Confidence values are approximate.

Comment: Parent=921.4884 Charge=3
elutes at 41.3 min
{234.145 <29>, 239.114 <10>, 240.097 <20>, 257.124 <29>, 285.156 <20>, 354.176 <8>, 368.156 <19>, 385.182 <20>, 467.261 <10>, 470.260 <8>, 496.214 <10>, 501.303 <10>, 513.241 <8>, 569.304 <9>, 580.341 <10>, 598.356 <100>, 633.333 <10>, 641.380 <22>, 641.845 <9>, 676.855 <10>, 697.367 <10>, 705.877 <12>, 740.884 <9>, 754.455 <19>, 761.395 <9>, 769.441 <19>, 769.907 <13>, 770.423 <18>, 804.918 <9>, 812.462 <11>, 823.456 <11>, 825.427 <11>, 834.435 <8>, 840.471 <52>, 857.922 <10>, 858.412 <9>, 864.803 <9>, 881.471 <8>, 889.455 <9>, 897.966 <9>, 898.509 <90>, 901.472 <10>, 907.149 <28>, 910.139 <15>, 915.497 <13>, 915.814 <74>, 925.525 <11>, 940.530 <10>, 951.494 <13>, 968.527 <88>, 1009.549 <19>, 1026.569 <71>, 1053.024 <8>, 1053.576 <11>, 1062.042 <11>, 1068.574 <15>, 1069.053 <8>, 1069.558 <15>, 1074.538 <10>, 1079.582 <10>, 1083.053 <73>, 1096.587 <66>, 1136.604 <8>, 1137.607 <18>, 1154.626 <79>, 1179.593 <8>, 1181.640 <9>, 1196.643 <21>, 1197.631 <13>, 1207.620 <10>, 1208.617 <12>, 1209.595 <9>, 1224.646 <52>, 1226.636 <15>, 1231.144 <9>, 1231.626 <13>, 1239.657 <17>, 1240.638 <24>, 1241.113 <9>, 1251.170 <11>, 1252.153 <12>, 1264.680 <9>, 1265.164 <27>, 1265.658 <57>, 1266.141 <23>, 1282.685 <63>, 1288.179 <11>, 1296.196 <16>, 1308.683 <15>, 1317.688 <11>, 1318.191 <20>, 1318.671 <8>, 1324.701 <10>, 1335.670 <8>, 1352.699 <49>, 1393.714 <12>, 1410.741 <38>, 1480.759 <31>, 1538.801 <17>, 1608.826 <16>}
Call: [+43.0058]-QISLRQAQQQQQQQQGSRPPGLSK [99%]
Elemental formula: C113H192N42O39
Precursor error: +3.7 ppm
Share of listed intensity explained: 77%
Backbone bonds with an ion: 19 of 23
Organism: Homo sapiens
Precursor neutral mass: 2761.443 Da
Residues whose order the peaks leave open: S3-R5, G16-S17, P20-G21
Annotated peaks: y2 (234.145), y5 (501.303), y6 (598.356), y7 (754.455), y9 (898.509), y10 (1026.569), y11 (1154.626), y12 (1282.685), y12^2 (641.845), y13 (1410.741), y13^2 (705.877), y14 (1538.801), y14^2 (769.907), y16^2 (897.966), y22^2 (1239.657), y23^2 (1296.196), b2 (285.156), b5 (641.380), b6 (769.441), b7 (840.471), b8 (968.527), b9 (1096.587), b10 (1224.646), b11 (1352.699), b11^2 (676.855), b12 (1480.759), b12^2 (740.884), b13 (1608.826), b13^2 (804.918), b18^2 (1083.053), b21^2 (1208.617), b22^2 (1265.164), b23^2 (1308.683), y6-H2O (580.341), y10-NH3 (1009.549), y11-H2O (1136.604), y11-NH3 (1137.607), y11-NH3^2 (569.304), y12-H2O (1264.680), y12-NH3 (1265.658), y12-NH3^2 (633.333), y13-NH3 (1393.714), y13-NH3^2 (697.367), y14-NH3^2 (761.395), y15-NH3^2 (825.427), y16-NH3^2 (889.455), y19-NH3^2 (1053.024), y22-NH3^2 (1231.144), b3-H2O (354.176), b4-H2O (467.261), b8-NH3 (951.494), b10-NH3 (1207.620), b11-NH3 (1335.670), b18-NH3^2 (1074.538), a8 (940.530), a10 (1196.643), a11 (1324.701), prec-NH3^3 (915.814), int QQ (257.124), int QQQ (385.182), int QQQQ (513.241)

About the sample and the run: Organism of origin: Homo sapiens. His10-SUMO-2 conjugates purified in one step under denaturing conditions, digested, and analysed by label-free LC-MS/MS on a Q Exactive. Sample details: strain: U2OS; treatment: hydroxyurea; time: 24 h; extract: His10-SUMO-2 conjugate purification (denaturing). Proteolysis: trypsin. For these spectra the fragmentation method was HCD.